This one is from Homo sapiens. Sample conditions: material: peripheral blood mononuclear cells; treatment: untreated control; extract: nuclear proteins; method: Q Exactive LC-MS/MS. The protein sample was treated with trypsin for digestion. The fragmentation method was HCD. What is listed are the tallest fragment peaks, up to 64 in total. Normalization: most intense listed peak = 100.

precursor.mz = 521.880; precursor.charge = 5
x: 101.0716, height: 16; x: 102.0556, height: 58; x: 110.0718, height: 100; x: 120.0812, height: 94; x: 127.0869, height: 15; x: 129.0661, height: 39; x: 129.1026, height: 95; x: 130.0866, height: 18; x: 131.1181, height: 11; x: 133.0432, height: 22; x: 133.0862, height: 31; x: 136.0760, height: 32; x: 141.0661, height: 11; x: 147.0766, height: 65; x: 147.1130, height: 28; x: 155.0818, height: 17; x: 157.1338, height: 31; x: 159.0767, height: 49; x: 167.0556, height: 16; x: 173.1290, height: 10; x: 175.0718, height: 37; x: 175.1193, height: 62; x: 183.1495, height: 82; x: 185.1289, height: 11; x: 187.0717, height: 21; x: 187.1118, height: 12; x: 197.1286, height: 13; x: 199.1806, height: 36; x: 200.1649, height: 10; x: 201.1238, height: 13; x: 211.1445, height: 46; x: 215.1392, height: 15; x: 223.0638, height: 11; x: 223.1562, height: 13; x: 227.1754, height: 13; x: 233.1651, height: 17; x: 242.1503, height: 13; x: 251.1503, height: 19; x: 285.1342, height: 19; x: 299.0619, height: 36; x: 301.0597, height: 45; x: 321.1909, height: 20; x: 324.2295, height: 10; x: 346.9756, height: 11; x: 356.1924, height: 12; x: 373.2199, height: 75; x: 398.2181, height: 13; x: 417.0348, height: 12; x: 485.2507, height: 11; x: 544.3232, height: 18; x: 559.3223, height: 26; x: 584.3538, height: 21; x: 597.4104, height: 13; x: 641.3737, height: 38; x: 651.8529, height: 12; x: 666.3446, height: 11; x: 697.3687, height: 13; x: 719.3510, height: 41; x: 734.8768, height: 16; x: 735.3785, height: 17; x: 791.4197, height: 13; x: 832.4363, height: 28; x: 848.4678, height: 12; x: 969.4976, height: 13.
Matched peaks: y1 +R (175.1193), y3 +PT (373.2199), y3^2 (187.1118), y5 +SV (559.3223), y6 +C[Carbamidomethyl] (719.3510), y7 +L (832.4363), y8 +H (969.4976), y8^2 (485.2507), y11^2 +SKF (666.3446), y12^2 +H (734.8768), y13^2 +L (791.4197), b2 +SS (175.0718), y3-NH3 (356.1924), a2 (147.0766), int. PLI (324.2295), int. FHL (398.2181), imm(H) (110.0718), imm(F) (120.0812), imm(C(cam)) (133.0432), y12^2 iso1 (735.3785)
Leading candidate: SSPLIQ[Deamidated]FHLLHSKFHLC[Carbamidomethyl]SVPTR, probable, 85% or SSPLIQFHLLHSKFHLC[Carbamidomethyl]SVPTR via the M+1 peak, unlikely, 5%
Chemical formula: C119H185N33O31S
Species: Homo sapiens
Stretches of unproven order: P3-L9, S12-F14, S18-V19, P20-T21